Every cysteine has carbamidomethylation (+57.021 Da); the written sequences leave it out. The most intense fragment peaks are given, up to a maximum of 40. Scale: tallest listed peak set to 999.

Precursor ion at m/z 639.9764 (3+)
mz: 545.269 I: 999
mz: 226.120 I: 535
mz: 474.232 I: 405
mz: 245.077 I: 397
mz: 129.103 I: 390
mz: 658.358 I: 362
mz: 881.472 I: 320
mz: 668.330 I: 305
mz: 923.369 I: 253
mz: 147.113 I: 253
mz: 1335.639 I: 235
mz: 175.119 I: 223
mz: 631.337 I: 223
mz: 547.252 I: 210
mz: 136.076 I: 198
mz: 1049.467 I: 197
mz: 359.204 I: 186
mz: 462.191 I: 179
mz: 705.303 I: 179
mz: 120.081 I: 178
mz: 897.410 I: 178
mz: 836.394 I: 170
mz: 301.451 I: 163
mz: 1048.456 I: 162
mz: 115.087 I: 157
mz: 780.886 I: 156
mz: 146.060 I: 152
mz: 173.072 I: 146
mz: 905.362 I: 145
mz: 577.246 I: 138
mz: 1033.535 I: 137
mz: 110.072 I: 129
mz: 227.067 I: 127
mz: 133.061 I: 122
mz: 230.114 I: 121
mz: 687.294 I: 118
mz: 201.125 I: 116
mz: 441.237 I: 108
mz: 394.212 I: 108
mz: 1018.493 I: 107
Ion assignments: {"110.072": "Imm-H", "129.103": "y1-H2O", "147.113": "y1", "227.067": "b2-H2O", "245.077": "b2", "441.237": "y7++", "668.330": "y11++", "780.886": "y13++", "881.472": "y7", "1335.639": "y11"}
Proposed sequence: EDLPQPNDQPIINHCK
Assignment confidence: 0.90
Alternatives: none in contention
Chemical formula: C81H128N24O28S | Mass error: +1.2 ppm | Explained intensity: 27% | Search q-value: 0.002 | Protein: Integrin beta (itgb1b, Q3YAA0) | Position in protein: 674-689 | Observed mass: 1916.907 Da | Order not fixed by the main ion series: E1-D2, P4-Q5, P6-Q9, P10-C15

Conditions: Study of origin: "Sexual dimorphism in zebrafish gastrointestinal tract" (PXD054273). This sample is of Danio rerio origin. Experimental condition: material: gastrointestinal tract. Proteolysis was carried out with trypsin. The instrument was Q Exactive HF, and the fragmentation method was HCD.